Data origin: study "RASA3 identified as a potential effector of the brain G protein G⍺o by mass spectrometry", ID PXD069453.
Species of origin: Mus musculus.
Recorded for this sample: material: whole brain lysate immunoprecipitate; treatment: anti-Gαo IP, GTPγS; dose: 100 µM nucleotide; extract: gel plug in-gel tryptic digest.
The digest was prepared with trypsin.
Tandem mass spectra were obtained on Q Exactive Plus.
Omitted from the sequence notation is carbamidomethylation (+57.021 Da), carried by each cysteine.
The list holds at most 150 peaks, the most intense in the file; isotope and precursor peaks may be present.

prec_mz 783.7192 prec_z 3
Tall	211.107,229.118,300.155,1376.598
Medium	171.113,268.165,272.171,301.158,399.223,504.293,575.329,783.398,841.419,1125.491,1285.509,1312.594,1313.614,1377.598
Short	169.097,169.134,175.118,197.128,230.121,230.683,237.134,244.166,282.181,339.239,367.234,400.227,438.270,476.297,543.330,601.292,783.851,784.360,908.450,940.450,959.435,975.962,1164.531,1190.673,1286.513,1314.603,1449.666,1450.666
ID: [+42.0106]-SVAVAPVAVHPDSM[+15.9949]LSEAEEPR [probable]
Mods: acetylation on the N-terminus and oxidation on M14; Calculated mass: 2348.1318 Da; Matched intensity: 78%; From protein: Tumor necrosis factor alpha-induced protein 8 (Tnfaip8, D3Z325); Observed mass: 2348.136 Da; Order not shown by the fragments: S1-V2, P6-H10, P11-E17, A18-E20
Assigned peaks: 300.155 b3, 211.107 b2-H2O, 229.118 b2, 1376.598 y12, 399.223 b4, 1312.594 y12-CH4SO, 272.171 y2, 504.293 int. PVAVH, 1377.598 y12 isotope, 268.165 int. VAP, 171.113 int. VA, 301.158 b3 isotope, 169.097 int. AP, 1449.666 y13-CH4SO, 169.134 int. PV-CO, 367.234 int. VAPV, 175.118 y1, 940.450 y17^2, 1450.666 y13-CH4SO isotope, 400.227 b4 isotope, 230.121 b2 isotope, 197.128 int. PV, 601.292 y5, 975.962 y18^2, 908.450 y17-CH4SO^2, 237.134 int. VH